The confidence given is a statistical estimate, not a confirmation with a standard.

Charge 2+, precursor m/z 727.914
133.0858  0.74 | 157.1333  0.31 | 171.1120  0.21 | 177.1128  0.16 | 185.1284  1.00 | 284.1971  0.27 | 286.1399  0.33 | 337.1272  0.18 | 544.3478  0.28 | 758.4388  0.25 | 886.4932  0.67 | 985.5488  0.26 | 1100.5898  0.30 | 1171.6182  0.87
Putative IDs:
* LAVADVQVDGQLVK: 0.99
Formula: C64H111N17O21
Calculated mass: 1453.8140 Da
Bonds covered: 7 of 13
Source protein: Cytochrome P450 (CHLRE_01g007950v5, A0A2K3E587)
Position in protein: 291-304
Species: Chlamydomonas reinhardtii
Order not shown by the fragments: L1-A2, V8-D9, G10-K14
Identified fragments: 157.1333 = a2; 171.1120 = internal AV; 185.1284 = b2; 284.1971 = b3; 286.1399 = internal VAD; 544.3478 = y5; 758.4388 = y7; 886.4932 = y8; 985.5488 = y9; 1100.5898 = y10; 1171.6182 = y11

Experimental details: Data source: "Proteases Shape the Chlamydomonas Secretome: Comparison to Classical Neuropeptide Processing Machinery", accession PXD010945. Sample from Chlamydomonas reinhardtii. The sample: material: soluble secretome of mating gametes; extract: SDS-PAGE gel slice, tryptic digest. The protease here was trypsin. For these measurements the instrument was Orbitrap Fusion.